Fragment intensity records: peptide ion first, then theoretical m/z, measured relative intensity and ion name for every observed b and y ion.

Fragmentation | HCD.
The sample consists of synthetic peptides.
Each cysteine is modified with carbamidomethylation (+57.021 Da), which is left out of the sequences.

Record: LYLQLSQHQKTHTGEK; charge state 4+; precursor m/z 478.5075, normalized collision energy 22
[277.155, 1400] <b2>; [390.239, 100] <b3>; [427.550, 300] <y11 3+>; [465.244, 500] <y12 3+>; [507.930, 1000] <y13 3+>
[545.625, 10000] <y14 3+>; [545.958, 6001] <b14 3+>; [599.980, 2900] <y15 3+>; [640.821, 500] <y11 2+>; [697.363, 1899] <y12 2+>
[761.392, 700] <y13 2+>

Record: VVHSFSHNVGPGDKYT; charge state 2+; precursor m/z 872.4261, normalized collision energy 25
[336.203, 4285] <b3>; [411.224, 1428] <y3>; [423.235, 1428] <b4>; [680.325, 2856] <y6>; [731.365, 5713] <b14 2+>
[737.346, 4285] <y7>; [773.358, 10000] <y14 2+>; [812.897, 10000] <b15 2+>; [908.437, 1428] <b8>; [1007.506, 4285] <b9>
[1064.527, 1428] <b10>; [1174.549, 1428] <y11>; [1408.649, 2856] <y13>

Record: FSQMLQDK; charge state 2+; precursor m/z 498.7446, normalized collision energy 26
[147.113, 800] <y1>; [235.108, 4399] <b2>; [262.140, 2500] <y2>; [363.166, 1700] <b3>; [381.694, 1400] <y6 2+>
[390.198, 2600] <y3>; [425.210, 800] <y7 2+>; [494.207, 600] <b4>; [503.282, 4900] <y4>; [607.291, 400] <b5>
[634.323, 8999] <y5>; [735.349, 200] <b6>; [762.381, 7900] <y6>; [849.413, 10000] <y7>

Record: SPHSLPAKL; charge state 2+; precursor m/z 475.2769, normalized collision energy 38
[132.102, 4521] <y1>; [185.092, 3289] <b2>; [260.197, 8770] <y2>; [310.164, 274] <b6 2+>; [322.151, 6577] <b3>
[331.234, 1506] <y3>; [383.235, 2466] <y7 2+>; [409.183, 4932] <b4>; [409.730, 685] <b8 2+>; [428.287, 10000] <y4>
[431.761, 685] <y8 2+>; [522.267, 5615] <b5>; [541.371, 1506] <y5>; [619.320, 959] <b6>; [628.403, 1644] <y6>
[690.357, 2739] <b7>; [765.462, 1781] <y7>

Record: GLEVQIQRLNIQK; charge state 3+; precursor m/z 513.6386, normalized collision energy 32
[147.113, 2000] <y1>; [171.113, 5098] <b2>; [275.171, 1200] <y2>; [300.155, 1300] <b3>; [386.245, 400] <y6 2+>
[388.255, 500] <y3>; [399.224, 200] <b4>; [450.275, 1100] <y7 2+>; [502.298, 600] <y4>; [506.817, 1700] <y8 2+>
[570.846, 4199] <y9 2+>; [615.382, 300] <y5>; [620.380, 6602] <y10 2+>; [684.902, 10000] <y11 2+>; [771.484, 500] <y6>
[899.542, 1000] <y7>; [1012.626, 900] <y8>; [1140.685, 400] <y9>

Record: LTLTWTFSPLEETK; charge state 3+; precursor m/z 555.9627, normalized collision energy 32
[147.113, 1200] <y1>; [215.139, 2000] <b2>; [248.160, 1700] <y2>; [358.695, 7002] <y6 2+>; [377.203, 1000] <y3>
[402.211, 1000] <y7 2+>; [506.246, 2200] <y4>; [615.350, 400] <b5>; [619.330, 2400] <y5>; [716.383, 10000] <y6>
[803.415, 4600] <y7>; [950.498, 1400] <b8>; [1051.531, 500] <y9>